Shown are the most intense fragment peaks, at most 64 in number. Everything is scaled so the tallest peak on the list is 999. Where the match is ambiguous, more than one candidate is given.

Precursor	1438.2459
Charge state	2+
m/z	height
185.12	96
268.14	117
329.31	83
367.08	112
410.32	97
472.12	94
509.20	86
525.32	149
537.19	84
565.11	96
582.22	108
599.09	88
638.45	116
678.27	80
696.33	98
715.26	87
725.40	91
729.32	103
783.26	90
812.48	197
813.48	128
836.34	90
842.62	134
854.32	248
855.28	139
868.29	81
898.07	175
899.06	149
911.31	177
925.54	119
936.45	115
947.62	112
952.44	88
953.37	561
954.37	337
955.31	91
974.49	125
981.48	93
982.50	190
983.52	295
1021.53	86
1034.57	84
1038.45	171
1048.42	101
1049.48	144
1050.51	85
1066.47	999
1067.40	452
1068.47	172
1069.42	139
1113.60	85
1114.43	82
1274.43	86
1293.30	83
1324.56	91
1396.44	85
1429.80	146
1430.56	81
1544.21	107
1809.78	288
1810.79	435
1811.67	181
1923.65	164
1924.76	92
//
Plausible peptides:
* K(+8.01)GEQMNSAVLPEMENQVAVSSLSAVIK(+8.01) | 0.99
Formula: C109[13C]12H207N29[15N]4O42S2
Precursor error: -1.0 ppm
Matched intensity: 56%
Protein's organism: Homo sapiens
Precursor neutral mass: 2874.477 Da
Order taken from the database: K1-M5, P11-Q16, A18-V19, S23-A24, I26-K27
Assignments: b10 (1066.47), b9 (953.37), b10 M+1 (1067.40), b9 M+1 (954.37), y17 (1809.78), b8 (854.32), y8 (812.48), y10 (982.50), b16++ (898.07), a10 (1038.45), y5 (525.32), b10-NH3 (1049.48), b8 M+1 (855.28), y8 M+1 (813.48), y2 (268.14), y6 (638.45), b9-NH3 (936.45), b17++ (947.62), y3 (367.08), b5 (582.22), b10-H2O (1048.42), b6 (696.33), b5-NH3 (565.11), y7 (725.40), b8-H2O (836.34), b7 (783.26), b10-NH3 M+1 (1050.51), b6-H2O (678.27)

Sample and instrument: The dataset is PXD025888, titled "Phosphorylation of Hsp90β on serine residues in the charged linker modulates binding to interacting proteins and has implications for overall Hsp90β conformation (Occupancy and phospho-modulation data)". The origin of the sample is Homo sapiens. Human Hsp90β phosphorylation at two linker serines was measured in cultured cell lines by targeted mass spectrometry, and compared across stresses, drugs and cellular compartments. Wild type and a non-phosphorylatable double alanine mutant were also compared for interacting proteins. The instrument was Orbitrap Fusion. Fragment tolerance: 0.5 m/z.